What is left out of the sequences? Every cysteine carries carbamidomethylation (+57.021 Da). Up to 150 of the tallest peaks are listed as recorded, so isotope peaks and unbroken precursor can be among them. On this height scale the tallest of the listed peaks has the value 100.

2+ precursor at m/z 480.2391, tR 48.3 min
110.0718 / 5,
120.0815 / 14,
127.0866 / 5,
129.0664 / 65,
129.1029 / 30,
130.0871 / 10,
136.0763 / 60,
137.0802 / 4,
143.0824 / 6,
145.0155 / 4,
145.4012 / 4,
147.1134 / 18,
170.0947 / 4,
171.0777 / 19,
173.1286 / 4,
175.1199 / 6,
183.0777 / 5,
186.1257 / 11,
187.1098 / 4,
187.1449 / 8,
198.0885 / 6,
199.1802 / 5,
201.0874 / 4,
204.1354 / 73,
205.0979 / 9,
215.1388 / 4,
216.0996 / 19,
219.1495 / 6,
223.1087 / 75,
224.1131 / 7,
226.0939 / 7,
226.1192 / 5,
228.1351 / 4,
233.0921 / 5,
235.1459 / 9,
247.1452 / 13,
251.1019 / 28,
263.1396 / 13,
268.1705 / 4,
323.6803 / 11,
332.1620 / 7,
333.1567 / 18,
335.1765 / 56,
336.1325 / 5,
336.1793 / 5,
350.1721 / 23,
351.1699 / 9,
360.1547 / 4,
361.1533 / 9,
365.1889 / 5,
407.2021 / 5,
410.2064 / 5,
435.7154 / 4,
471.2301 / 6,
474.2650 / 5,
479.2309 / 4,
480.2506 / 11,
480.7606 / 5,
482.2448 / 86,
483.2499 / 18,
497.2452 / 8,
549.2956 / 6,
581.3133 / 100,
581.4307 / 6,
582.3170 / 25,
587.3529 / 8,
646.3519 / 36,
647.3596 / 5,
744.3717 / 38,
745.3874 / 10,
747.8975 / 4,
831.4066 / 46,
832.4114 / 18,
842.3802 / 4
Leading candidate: GASYVFMGK
Confidence: confident, 99%
Close rivals: none
Elemental formula: C44H66N10O12S
Calculated mass: 958.4582 Da
Bonds covered: 7 of 8
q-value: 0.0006
Protein match: Procollagen C-endopeptidase enhancer 1 isoform X1 (PCOLCE, A0ABM5EJQ1)
Protein positions: 417-425
Taxon: Pogona vitticeps
Order not shown by the fragments: G1-A2
Peaks accounted for: 120.0815 is immonium F, 129.0664 is b2, 129.1029 is y1-H2O, 130.0871 is y1-NH3, 136.0763 is immonium Y, 137.0802 is immonium Y M+1, 147.1134 is y1, 186.1257 is y2-H2O, 187.1098 is y2-NH3, 198.0885 is b3-H2O, 204.1354 is y2, 216.0996 is b3, 219.1495 is int VF-CO, 223.1087 is int SY-CO, 224.1131 is int SY-CO M+1, 233.0921 is int SY-H2O, 235.1459 is int YV-CO, 247.1452 is int VF, 251.1019 is int SY, 263.1396 is int YV, 332.1620 is int SYV-H2O, 335.1765 is y3, 336.1793 is y3 M+1, 350.1721 is int SYV, 361.1533 is b4-H2O, 407.2021 is y7-H2O^2, 410.2064 is int YVF, 471.2301 is prec-H2O^2, 482.2448 is y4, 483.2499 is y4 M+1, 497.2452 is int SYVF, 581.3133 is y5, 582.3170 is y5 M+1, 744.3717 is y6, 831.4066 is y7, 832.4114 is y7 M+1

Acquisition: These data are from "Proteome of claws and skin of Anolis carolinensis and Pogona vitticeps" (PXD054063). Species listed for the study: Anolis carolinensis and Pogona vitticeps. Sample conditions: material: back skin. Protease for the digest: trypsin. Instrument used: Orbitrap Exploris 480. Fragmentation used: HCD.